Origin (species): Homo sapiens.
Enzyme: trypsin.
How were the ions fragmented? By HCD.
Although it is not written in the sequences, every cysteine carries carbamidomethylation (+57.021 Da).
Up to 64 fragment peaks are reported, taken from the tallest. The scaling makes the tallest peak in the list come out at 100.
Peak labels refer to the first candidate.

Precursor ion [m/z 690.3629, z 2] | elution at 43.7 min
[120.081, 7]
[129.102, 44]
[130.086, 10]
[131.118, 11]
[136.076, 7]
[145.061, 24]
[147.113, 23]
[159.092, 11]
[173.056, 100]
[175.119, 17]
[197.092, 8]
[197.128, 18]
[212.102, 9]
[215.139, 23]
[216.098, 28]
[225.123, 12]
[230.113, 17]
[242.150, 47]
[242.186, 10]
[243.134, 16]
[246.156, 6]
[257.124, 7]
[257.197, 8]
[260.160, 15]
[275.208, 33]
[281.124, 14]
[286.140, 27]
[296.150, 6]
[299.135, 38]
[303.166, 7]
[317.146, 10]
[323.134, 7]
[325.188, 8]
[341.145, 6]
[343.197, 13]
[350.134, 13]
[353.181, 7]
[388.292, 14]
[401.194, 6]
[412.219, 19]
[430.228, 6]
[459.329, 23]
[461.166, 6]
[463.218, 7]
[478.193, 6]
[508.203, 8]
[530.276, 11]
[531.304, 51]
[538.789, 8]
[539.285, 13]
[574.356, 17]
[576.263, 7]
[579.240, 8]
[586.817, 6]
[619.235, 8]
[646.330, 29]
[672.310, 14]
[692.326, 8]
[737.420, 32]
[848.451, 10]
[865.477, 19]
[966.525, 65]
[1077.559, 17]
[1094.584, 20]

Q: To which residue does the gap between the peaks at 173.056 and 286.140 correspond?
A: Here the gap is 113.084, a match for leucine or isoleucine (L/I) with its residue mass of 113.084.

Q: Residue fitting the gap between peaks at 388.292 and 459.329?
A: The observed gap, 71.037, agrees with the residue mass of alanine (A), 71.037.

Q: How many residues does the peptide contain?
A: Residue count: 11.

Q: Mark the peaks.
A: 147.113 y1+, 275.208 y2+, 388.292 y3+, 459.329 y4+, 574.356 y5+, 737.420 y6+, 865.477 y7+, 966.525 y8+, 1094.584 y9+, 173.056 b1+, 286.140 b2+, 129.102 y1-H2O+, 130.086 y1-NH3+, 257.197 y2-H2O+, 848.451 y7-NH3+, 1077.559 y9-NH3+, 538.789 y9-H2O++, 539.285 y9-NH3++, 145.061 a1+, 212.102 int(QT-H2O), 230.113 int(QT), 242.150 int(LQ), 242.186 int(LK), 325.188 int(LQT-H2O), 343.197 int(LQT), 350.134 int(YDA), 463.218 int(YDAL), 478.193 int(QYDA), 508.203 int(TQYD), 136.076 immonium Y

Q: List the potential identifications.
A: [+43.0058]-ELQTQYDALKK [99%]

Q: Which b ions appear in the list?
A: b1 and b2.

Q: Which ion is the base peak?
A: The ion b1+ accounts for m/z 173.056: the first residue (E), charge 1+.

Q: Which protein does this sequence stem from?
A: Unconventional myosin-XVIIIa (MYO18A, Q92614), residues 1328 to 1338.